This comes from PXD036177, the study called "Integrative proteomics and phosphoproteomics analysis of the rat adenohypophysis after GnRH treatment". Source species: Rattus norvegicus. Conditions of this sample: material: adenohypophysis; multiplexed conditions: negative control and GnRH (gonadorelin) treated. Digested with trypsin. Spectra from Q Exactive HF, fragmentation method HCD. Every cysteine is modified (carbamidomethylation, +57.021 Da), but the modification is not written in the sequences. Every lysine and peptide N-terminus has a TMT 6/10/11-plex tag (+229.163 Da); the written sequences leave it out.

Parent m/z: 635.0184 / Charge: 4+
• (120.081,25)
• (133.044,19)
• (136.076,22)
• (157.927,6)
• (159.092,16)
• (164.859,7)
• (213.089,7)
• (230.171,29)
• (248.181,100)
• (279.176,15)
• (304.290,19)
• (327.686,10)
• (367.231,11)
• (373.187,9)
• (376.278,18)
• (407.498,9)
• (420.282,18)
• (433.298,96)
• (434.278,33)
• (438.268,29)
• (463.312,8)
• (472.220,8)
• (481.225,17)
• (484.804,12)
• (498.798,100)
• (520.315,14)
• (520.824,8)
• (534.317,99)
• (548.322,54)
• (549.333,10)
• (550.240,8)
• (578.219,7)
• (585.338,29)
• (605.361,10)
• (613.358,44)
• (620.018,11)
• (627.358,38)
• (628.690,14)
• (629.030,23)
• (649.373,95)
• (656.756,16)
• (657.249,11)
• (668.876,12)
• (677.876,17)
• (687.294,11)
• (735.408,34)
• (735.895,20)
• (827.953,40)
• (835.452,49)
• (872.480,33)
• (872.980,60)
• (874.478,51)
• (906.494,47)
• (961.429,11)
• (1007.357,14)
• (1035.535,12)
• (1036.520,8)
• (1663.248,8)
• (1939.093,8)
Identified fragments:
* 550.240 = y4
* 687.294 = y5
* 1007.357 = y7
* 656.756 = y10^2
* 367.231 = b1
* 438.268 = b2
* 585.338 = b3
* 373.187 = b4^2
* 961.429 = b6
* 481.225 = b6^2
* 472.220 = b6-H2O^2
* 120.081 = immonium F
* 133.044 = immonium C(cam)
* 136.076 = immonium Y
* 230.171 = intact tag
Candidate sequences:
  HAFCTDYTTGFCCHCQSR, 90%
Formula: C102[13C]4H154N31[15N]O33S4
Calculated mass: 2536.0343 Da
Precursor mass error: +4.0 ppm
Matched intensity: 16%
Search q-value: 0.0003
Species: Rattus norvegicus
Neutral mass: 2536.044 Da